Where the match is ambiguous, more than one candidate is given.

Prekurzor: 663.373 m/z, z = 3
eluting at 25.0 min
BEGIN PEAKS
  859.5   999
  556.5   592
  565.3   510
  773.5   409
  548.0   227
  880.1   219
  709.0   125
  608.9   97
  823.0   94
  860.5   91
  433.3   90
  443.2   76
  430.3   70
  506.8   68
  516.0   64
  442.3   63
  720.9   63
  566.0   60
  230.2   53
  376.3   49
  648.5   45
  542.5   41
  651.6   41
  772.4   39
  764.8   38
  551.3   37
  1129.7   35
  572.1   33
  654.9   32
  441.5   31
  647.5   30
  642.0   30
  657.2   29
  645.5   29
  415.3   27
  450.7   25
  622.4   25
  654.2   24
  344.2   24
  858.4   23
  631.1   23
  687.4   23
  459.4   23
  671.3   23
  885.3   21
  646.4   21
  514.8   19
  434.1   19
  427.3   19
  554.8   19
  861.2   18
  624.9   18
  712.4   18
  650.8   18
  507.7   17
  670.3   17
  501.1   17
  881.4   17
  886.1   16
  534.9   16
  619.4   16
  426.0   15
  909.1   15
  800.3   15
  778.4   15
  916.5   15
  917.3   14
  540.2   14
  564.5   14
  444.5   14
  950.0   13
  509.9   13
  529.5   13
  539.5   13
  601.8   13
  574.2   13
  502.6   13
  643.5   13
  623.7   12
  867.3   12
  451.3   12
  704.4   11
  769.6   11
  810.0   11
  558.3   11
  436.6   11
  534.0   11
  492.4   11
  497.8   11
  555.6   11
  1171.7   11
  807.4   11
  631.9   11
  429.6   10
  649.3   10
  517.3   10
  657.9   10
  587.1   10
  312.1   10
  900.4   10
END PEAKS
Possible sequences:
  TQNVEVTK[TMT6plex]PDVDGK[TMT6plex] - 0.99
Molecular formula: C80[13C]8H148N20[15N]2O29; Calculated mass: 1987.0992 Da; Bonds covered: 10 of 13; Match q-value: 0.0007; From protein: CD2-associated protein (Cd2ap, Q9JLQ0); Organism: Mus musculus
Marked peaks: 376.3: y(1); 433.3: y(2); 548.0: y(3); 647.5: y(4); 859.5: y(6); 430.3: y(6)++; 608.9: y(7)++; 709.0: y(9)++; 773.5: y(10)++; 823.0: y(11)++; 880.1: y(12)++; 230.2: b(2); 344.2: b(3); 443.2: b(4); 772.4: b(7); 1129.7: b(8); 565.3: b(8)++; 720.9: b(11)++; 654.2: b(6)-NH3; 556.5: b(8)-H2O++; 434.1: y(2) 13C; 860.5: y(6) 13C

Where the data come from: The study's record names Homo sapiens and Mus musculus. The proteins underwent trypsin digestion. The experiment used CID for fragmentation. Fragment tolerance: 0.5 m/z.